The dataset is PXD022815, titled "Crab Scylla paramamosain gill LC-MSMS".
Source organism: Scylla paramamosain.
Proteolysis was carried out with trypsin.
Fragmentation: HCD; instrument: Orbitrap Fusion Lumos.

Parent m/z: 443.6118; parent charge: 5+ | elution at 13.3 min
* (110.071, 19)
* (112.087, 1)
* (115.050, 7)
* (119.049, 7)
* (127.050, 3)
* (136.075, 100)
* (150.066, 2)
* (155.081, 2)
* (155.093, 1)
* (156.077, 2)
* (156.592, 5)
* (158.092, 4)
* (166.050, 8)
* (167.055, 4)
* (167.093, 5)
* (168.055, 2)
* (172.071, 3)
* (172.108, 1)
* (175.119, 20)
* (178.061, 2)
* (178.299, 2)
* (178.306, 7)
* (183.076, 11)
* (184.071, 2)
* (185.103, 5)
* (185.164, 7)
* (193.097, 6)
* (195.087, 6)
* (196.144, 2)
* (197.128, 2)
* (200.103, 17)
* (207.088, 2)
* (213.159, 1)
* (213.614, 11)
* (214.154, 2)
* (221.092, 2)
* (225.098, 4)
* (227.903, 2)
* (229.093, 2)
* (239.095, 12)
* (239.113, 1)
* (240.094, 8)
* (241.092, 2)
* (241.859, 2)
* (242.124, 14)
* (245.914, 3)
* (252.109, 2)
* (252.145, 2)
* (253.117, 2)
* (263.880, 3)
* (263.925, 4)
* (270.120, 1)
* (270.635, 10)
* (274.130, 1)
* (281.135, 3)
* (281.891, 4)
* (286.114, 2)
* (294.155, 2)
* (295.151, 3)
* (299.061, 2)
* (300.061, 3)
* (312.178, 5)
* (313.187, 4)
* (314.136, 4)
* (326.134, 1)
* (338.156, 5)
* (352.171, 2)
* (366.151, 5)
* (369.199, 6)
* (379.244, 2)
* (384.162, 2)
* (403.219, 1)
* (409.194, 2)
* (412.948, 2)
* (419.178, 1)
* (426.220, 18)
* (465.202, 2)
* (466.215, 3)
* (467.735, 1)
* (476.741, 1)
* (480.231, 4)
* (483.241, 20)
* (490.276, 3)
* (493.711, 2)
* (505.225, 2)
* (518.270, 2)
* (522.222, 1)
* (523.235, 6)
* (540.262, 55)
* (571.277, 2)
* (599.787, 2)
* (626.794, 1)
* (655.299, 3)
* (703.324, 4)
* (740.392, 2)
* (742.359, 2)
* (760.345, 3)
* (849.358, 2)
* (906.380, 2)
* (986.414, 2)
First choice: AQLVGHHSHTTGGGGGGYGGGGHR - very high, 99%
Molecular formula: C91H136N36O30; Calculated monoisotopic mass: 2213.0223 Da; Precursor error: +0.1 ppm; Intensity explained: 70%; Precursor neutral mass: 2213.023 Da; Order not shown by the fragments: A1-Q2, V4-T11
Fragment ions:
110.071: immonium H
112.087: immonium R-NH3
115.050: int GG
136.075: immonium Y
156.592: y2++
158.092: y1-NH3+
167.093: int GH-CO
172.071: int GGG
172.108: a2+
175.119: y1+
183.076: b2-NH3+
185.103: y3++
185.164: int LV-CO
193.097: int GY-CO
195.087: int GH
200.103: b2+
207.088: int HS-H2O
213.159: int LV
213.614: y4++
221.092: int GY
225.098: int HS
229.093: int GGGG
239.113: int HT
242.124: y5++
252.109: int GGH
270.635: y6++
294.155: int VGH
295.151: y2-NH3+
312.178: y2+
313.187: b3+
369.199: y3+
419.178: int GHHS
426.220: y4+
483.241: y5+
523.235: y13++
540.262: y6+
703.324: y7+
760.345: y8+